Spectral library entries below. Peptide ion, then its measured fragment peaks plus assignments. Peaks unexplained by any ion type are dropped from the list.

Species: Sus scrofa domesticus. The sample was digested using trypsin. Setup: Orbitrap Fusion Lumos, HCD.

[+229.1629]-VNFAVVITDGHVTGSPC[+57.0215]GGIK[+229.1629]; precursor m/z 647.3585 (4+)
[110.071, 28] = H immonium
[120.081, 25] = F immonium
[228.134, 7] = int. GGI
[230.170, 66] = intact tag
[310.114, 7] = int. DGH
[329.238, 10] = b1
[376.276, 100] = y1
[411.162, 8] = int. TDGH
[443.281, 19] = b2
[489.360, 15] = y2
[546.381, 20] = y3
[590.350, 32] = b3
[603.402, 46] = y4
[661.387, 54] = b4
[691.884, 12] = b11++
[760.455, 61] = b5
[763.433, 16] = y5
[859.523, 32] = b6
[860.483, 7] = y6
[972.606, 11] = b7
[1004.541, 7] = y8
[1063.568, 9] = y19-H2O++
[1105.585, 7] = y9
[1245.702, 12] = b10
Probability correct: 99%